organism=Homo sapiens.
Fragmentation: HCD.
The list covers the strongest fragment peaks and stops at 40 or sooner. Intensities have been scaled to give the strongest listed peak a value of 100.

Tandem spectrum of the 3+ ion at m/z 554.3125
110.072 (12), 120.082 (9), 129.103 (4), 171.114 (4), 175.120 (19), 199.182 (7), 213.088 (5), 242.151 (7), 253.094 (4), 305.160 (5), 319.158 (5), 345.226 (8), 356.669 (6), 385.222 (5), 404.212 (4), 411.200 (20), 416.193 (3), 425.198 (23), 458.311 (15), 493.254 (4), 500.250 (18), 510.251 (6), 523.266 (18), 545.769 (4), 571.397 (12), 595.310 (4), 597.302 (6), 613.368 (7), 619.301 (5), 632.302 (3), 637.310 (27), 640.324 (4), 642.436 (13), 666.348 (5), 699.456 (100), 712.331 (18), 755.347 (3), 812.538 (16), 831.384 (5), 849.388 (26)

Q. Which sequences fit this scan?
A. PDIRDDHIGALLAVR
Posterior probability: 99%

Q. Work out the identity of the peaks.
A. 175.120 = y1 | 345.226 = y3 | 458.311 = y4 | 571.397 = y5 | 642.436 = y6 | 699.456 = y7 | 812.538 = y8 | 213.088 = b2 | 597.302 = b5 | 712.331 = b6 | 356.669 = b6^2+ | 849.388 = b7 | 425.198 = b7^2+ | 510.251 = b9^2+ | 545.769 = b10^2+ | 831.384 = b7-H2O | 416.193 = b7-H2O^2+ | 171.114 = int(IG) | 242.151 = int(IGA) | 253.094 = int(DH) | 385.222 = int(DIR) | 500.250 = int(DIRD) | 110.072 = imm(H)

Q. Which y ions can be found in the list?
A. y1, y3, y4, y5, y6, y7 and y8.